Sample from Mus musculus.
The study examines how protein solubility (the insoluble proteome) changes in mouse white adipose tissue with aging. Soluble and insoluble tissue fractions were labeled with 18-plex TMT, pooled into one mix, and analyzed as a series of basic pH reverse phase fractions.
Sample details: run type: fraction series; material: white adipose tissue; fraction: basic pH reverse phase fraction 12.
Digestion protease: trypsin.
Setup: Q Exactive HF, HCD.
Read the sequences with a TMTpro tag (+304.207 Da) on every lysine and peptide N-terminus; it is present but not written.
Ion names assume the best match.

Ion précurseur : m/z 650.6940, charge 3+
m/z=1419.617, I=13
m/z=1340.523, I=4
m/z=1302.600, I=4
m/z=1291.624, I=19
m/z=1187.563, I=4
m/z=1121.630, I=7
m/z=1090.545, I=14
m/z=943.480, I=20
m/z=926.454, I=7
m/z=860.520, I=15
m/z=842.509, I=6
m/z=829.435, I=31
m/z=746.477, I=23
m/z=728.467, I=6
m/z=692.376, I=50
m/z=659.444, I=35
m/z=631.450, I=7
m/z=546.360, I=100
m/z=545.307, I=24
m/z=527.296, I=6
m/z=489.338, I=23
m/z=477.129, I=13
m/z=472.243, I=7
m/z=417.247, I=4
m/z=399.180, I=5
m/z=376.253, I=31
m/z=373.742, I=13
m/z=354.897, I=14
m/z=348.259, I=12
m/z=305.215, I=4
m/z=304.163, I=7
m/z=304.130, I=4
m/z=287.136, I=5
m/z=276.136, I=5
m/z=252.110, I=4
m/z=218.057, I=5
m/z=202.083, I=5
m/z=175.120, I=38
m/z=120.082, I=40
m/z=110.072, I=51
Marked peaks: 175.12 [y(1)] | 304.16 [y(2)] | 417.25 [y(3)] | 545.31 [y(4)] | 692.38 [y(5)] | 829.44 [y(6)] | 943.48 [y(7)] | 472.24 [y(7)++] | 1090.55 [y(8)] | 1291.62 [y(10)] | 376.25 [b(1)] | 489.34 [b(2)] | 546.36 [b(3)] | 659.44 [b(4)] | 746.48 [b(5)] | 860.52 [b(6)] | 1121.63 [b(8)] | 287.14 [y(2)-NH3] | 527.30 [y(4)-H2O] | 926.45 [y(7)-NH3] | 1187.56 [y(9)-NH3] | 728.47 [b(5)-H2O] | 842.51 [b(6)-H2O] | 348.26 [a(1)] | 631.45 [a(4)] | 202.08 [int SN] | 252.11 [int NH] | 276.14 [int FQ] | 399.18 [int FNH] | 110.07 [imm(H)] | 120.08 [imm(F)] | 305.22 [tag ion]
Sequence: ALGISNFNHFQIER (prob. 0.99)
Mass error: +8.1 ppm
Share of listed intensity explained: 90%
Cleavages seen: 13 of 13
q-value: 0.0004
Organism: Mus musculus
Observed mass: 1949.060 Da
Order not shown by the fragments: none